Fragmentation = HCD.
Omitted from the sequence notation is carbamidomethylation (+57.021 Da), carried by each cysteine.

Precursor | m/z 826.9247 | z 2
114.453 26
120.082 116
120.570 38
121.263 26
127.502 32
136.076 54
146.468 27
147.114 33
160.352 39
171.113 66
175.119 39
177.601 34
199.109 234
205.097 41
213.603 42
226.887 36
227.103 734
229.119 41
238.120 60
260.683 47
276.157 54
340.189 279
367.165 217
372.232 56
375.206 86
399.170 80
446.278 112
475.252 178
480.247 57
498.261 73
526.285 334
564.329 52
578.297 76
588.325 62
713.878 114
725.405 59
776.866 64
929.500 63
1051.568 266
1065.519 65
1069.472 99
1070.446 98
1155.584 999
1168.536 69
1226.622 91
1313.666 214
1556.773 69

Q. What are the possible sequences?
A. PELSAPEGFHIAQEK [almost certain]

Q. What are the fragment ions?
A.
y(10)+ 1155.58
b(2)+ 227.10
b(3)+ 340.19
a(2)+ 199.11
y(12)+ 1313.67
y(4)+ 475.25
imm. F 120.08
y(13)++ 713.88
y(11)+ 1226.62
y(10)++ 578.30
b(5)+ 498.26
b(10)+ 1065.52
y(8)+ 929.50
y(5)+ 588.33
y(6)+ 725.41
b(5)-H2O+ 480.25
y(2)+ 276.16
internal GF 205.10
y(1)+ 147.11

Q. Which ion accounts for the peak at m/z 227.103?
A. It is b(2)+ at m/z 227.103: the first 2 residues (PE), charge 1+.

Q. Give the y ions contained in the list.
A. y1, y2, y4, y5, y6, y8, y10, y11, y12 and y13.

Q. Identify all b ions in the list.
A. b2, b3, b5 and b10.